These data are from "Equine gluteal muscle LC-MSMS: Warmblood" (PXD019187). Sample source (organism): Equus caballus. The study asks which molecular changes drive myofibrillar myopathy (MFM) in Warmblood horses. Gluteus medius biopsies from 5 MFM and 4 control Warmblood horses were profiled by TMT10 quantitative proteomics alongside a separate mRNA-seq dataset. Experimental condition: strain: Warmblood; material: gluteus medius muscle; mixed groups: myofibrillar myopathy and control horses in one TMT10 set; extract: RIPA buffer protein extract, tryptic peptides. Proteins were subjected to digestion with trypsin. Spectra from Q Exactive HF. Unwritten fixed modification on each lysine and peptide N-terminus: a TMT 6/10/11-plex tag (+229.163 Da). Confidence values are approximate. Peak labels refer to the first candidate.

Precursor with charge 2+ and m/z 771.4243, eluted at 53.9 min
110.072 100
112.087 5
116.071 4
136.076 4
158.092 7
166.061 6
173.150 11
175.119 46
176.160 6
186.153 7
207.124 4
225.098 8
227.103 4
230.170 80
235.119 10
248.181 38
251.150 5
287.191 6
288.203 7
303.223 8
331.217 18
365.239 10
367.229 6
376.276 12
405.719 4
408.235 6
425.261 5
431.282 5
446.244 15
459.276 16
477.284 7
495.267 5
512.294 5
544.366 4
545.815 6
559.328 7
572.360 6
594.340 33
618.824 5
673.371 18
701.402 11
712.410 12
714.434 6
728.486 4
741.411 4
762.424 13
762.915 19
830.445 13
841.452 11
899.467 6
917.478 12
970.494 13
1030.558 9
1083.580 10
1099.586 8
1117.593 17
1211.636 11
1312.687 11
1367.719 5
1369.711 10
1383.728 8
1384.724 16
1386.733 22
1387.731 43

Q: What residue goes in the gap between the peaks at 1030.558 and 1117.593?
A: The residue matching the gap of 87.035 is serine (S), residue mass 87.032.

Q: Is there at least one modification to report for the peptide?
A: None.

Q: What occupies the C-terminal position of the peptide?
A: Arginine (R)

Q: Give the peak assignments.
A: y1 175.119; y2 288.203; y3 425.261; y4 512.294; y6 712.410; y7 841.452; y8 970.494; y9 1083.580; y10 1211.636; b1 331.217; b2 459.276; b3 572.360; b4 701.402; b5 830.445; b6 917.478; b7 1030.558; b8 1117.593; y1-NH3 158.092; y3-NH3 408.235; y4-NH3 495.267; b6-H2O 899.467; b8-H2O 1099.586; b9-H2O^2+ 618.824; a1 303.223; a2 431.282; a3 544.366; prec-H2O^2+ 762.424; prec-NH3^2+ 762.915; int(SH) 225.098; int(HL) 251.150; imm. H 110.072; imm. R-NH3 112.087; cleaved tag 230.170

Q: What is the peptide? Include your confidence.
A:
* TQLEESISHLR 0.99

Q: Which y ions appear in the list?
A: y1, y2, y3, y4, y6, y7, y8, y9 and y10.

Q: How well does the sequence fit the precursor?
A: The theoretical value, m/z 771.4279, yields a relative error of -4.6 ppm.

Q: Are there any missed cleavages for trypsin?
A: Zero.